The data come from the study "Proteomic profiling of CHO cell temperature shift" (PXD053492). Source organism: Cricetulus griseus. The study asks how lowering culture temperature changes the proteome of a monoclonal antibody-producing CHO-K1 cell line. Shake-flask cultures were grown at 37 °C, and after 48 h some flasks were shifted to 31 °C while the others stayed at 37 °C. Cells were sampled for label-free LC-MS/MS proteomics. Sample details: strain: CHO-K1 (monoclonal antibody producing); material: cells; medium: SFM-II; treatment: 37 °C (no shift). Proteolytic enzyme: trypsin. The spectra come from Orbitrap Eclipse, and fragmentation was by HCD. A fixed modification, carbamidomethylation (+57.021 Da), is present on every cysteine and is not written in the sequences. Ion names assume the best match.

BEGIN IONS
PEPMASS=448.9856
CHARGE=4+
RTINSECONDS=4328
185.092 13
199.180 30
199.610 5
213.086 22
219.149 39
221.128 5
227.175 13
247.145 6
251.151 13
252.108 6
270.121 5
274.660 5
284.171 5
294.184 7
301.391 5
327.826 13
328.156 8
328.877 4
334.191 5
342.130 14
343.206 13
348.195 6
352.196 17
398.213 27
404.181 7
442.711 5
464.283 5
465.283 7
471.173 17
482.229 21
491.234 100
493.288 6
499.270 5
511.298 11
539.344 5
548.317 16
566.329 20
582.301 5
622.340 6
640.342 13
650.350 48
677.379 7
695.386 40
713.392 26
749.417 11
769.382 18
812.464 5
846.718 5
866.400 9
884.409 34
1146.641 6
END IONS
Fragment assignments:
185.09  int(PD-CO)
199.61  y4^2
213.09  int(PD)
219.15  int(FV-CO)
247.15  int(FV)
251.15  int(IH)
252.11  int(GGH)
274.66  b5-H2O^2
284.17  y2
327.83  y9^3
334.19  b3-H2O
342.13  int(PDE)
348.20  b6-H2O^2
352.20  b3
398.21  y4
442.71  y8^2
465.28  b4
471.17  int(PDEE)
482.23  y9-H2O^2
491.23  y9^2
511.30  y5
548.32  b5-H2O
566.33  b5
640.34  y6
695.39  b6-H2O
713.39  b6
769.38  y7
812.46  b7
866.40  y8-H2O
884.41  y8
Best candidate: TIHLTFVPDEEIGGHK
Match probability: 0.99
Chemical formula: C81H125N21O25 | Precursor mass error: -1.3 ppm | Intensity explained: 73% | Backbone bonds with an ion: 11 of 15 | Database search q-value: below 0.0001 | Measured neutral mass: 1791.913 Da | Order not shown by the fragments: T1-H3, H15-K16